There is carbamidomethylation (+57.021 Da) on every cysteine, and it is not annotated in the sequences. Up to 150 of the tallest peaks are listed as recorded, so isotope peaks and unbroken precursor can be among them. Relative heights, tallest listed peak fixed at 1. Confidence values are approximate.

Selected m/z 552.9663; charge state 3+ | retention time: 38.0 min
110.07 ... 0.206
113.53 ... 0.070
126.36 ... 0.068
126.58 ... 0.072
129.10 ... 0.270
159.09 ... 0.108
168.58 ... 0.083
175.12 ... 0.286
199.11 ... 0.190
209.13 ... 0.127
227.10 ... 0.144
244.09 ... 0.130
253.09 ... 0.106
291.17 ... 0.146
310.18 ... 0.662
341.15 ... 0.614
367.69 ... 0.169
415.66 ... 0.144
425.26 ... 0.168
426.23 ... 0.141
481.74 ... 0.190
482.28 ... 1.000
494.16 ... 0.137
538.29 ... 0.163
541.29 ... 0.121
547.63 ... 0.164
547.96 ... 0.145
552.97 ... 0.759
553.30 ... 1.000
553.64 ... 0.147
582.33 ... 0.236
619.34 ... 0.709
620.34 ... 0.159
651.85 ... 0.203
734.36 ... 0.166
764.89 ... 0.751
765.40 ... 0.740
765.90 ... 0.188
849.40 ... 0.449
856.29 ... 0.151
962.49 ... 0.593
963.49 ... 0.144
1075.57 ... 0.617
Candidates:
#1 KPENILLDDHGHIR - 0.99
Elemental formula: C72H117N23O22
Theoretical neutral mass: 1655.8744 Da
Precursor mass error: +1.6 ppm
Bond coverage: 10 of 13
Protein match: G protein-coupled receptor kinase 6 (GRK6, P43250)
Residues: 313-326
Species: Homo sapiens
Precursor neutral mass: 1655.877 Da
Labelled peaks: 553.30 precursor^3 isotope, 482.28 y4, 552.97 precursor^3, 764.89 y13^2, 765.40 y13^2 isotope, 619.34 y5, 310.18 y5^2, 1075.57 y9, 341.15 int PEN, 962.49 y8, 849.40 y7, 175.12 y1, 582.33 b5, 110.07 imm H, 651.85 y11^2, 199.11 int PE-CO, 481.74 y8^2, 765.90 y13^2 2nd isotope, 367.69 y6^2, 425.26 y3, 734.36 y6, 538.29 y9^2, 620.34 y5 isotope, 963.49 y8 isotope, 227.10 int PE, 244.09 int EN, 209.13 b2-NH3, 253.09 int DH

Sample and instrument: Organism(s): Homo sapiens. Fragmentation type: HCD.